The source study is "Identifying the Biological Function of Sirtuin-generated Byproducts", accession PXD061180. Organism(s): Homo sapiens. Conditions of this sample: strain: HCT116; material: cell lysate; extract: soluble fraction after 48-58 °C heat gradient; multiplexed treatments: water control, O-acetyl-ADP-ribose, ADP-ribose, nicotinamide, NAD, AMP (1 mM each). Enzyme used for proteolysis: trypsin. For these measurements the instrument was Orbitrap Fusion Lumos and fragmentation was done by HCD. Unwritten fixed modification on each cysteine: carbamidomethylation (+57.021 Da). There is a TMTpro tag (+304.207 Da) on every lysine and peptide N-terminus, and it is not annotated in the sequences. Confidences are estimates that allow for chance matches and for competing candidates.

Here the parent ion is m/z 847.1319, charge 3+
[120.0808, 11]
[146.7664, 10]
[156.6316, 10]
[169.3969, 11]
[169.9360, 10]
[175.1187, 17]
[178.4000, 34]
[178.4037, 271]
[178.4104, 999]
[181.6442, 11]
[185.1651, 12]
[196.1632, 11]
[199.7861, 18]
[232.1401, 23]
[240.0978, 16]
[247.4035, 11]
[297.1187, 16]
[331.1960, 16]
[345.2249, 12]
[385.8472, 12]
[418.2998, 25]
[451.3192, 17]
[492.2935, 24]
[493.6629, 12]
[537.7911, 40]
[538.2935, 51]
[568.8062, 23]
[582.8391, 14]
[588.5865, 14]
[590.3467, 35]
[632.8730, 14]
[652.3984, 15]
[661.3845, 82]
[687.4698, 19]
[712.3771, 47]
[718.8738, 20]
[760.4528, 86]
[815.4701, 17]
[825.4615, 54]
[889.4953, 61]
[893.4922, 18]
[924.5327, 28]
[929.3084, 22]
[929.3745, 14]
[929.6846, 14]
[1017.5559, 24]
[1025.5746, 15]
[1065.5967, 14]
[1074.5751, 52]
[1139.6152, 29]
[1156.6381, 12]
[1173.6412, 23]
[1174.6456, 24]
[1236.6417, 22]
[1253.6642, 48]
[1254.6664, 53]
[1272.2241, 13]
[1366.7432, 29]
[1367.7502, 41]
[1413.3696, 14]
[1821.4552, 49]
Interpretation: LGDAVEQGVINNTVLGYFIGR
Match probability: 99%
Competing matches: none
Calculated mass: 2538.3767 Da
Share of listed intensity explained: 31%
Bond coverage: 18 of 20
From protein: Glycine--tRNA ligase (GARS1, P41250)
Precursor neutral mass: 2538.374 Da
Order not shown by the fragments: G2-D3, G16-Y17
Annotated peaks:
mz,ion
175.1187,y_1
232.1401,y_2
345.2249,y_3
492.2935,y_4
712.3771,y_6
825.4615,y_7
924.5327,y_8
1025.5746,y_9
1139.6152,y_10
1253.6642,y_11
1366.7432,y_12
418.2998,b_1
590.3467,b_3
661.3845,b_4
760.4528,b_5
889.4953,b_6
1017.5559,b_7
1074.5751,b_8
1173.6412,b_9
1236.6417,y_11-NH3
120.0808,immonium F
1174.6456,b_9+i
1254.6664,y_11+i
1367.7502,y_12+i